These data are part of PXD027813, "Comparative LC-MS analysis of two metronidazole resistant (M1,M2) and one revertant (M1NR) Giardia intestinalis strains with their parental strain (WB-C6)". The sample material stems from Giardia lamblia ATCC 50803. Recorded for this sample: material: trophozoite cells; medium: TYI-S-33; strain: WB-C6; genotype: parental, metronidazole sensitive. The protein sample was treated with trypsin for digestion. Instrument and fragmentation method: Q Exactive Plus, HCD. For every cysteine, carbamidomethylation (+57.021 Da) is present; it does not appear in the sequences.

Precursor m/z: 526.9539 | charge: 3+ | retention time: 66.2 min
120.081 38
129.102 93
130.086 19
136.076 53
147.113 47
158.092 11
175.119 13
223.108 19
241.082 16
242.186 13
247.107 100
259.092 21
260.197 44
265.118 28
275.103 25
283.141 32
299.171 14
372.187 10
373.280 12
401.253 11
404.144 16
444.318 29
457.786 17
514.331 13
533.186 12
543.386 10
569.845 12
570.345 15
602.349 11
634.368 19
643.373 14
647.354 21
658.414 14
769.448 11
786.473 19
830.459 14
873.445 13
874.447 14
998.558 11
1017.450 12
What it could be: {"NALPGQPADIDVQIK": "90%"}
Precursor error: -0.9 ppm | Protein match: Dynamin (GL50803_0014373, E2RU04) | Protein positions: 155-169 | Measured neutral mass: 1577.840 Da
Annotated peaks:
y1 +K 147.11
y2 +I 260.20
y5 +DVQ 602.35
y7 +DI 830.46
y9 +PA 998.56
b3 +NAL 299.17
y1-18 129.10
y1-17 130.09
y2-18 242.19
a2 158.09
Apparently also in the isolation window: EYEELKQDVAILK [z=3] - y3 373.28, y4 444.32, y5 543.39, y6 658.41, y7 786.47